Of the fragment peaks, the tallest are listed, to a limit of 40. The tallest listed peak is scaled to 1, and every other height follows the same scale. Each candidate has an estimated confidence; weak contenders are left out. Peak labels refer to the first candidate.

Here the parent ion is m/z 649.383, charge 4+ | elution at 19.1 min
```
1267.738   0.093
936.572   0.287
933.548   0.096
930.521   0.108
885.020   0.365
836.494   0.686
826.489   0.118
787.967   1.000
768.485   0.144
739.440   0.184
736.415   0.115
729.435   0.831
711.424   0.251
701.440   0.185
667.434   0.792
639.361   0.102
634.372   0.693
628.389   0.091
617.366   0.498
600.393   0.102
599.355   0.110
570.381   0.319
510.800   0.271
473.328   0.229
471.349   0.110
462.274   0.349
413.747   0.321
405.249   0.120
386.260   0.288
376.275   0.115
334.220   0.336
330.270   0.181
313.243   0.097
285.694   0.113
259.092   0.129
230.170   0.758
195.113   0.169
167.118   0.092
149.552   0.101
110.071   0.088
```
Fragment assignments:
ion	m/z
y1 +K[TMT6plex]	376.275
y2 +P	473.328
y3 +P	570.381
y3^2	285.694
y4 +P	667.434
y4^2	334.220
y5 +T	768.485
y7 +PA	936.572
y10 +PPH	1267.738
y10^2	634.372
y12^2 +PL	739.440
y13^2 +P	787.967
y14^2 +P	836.494
y15^2 +P	885.020
y16^2 +P	933.548
b2 +EE	259.092
b4 +IK[TMT6plex]	729.435
b5 +P	826.489
b5^2	413.747
b6^2 +P	462.274
b7^2 +P	510.800
b4-H2O	711.424
a4	701.440
internal-PP-CO	167.118
internal-PP	195.113
internal-PPPL	405.249
internal-IK[TMT6plex]	471.349
internal-PPPPPL	599.355
internal-EIK[TMT6plex]	600.393
internal-PPLPPH	639.361
imm(H)	110.071
intact tag	230.170
Candidate: EEIK[TMT6plex]PPPPPLPPHPATPPPK[TMT6plex]
Assignment confidence: confident
Mods: a TMT 6/10/11-plex tag on K4 and a TMT 6/10/11-plex tag on K20
Monoisotopic mass: 2593.5038 Da
Intensity explained: 87%
Cleavages seen: 13 of 19
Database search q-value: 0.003
Observed mass: 2593.503 Da

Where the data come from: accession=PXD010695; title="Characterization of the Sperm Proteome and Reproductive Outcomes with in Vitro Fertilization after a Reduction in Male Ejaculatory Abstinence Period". Species of origin: Homo sapiens. Sample conditions: material: sperm from semen; clinical group: normal. Protease used: trypsin. Acquired on Orbitrap Fusion with HCD.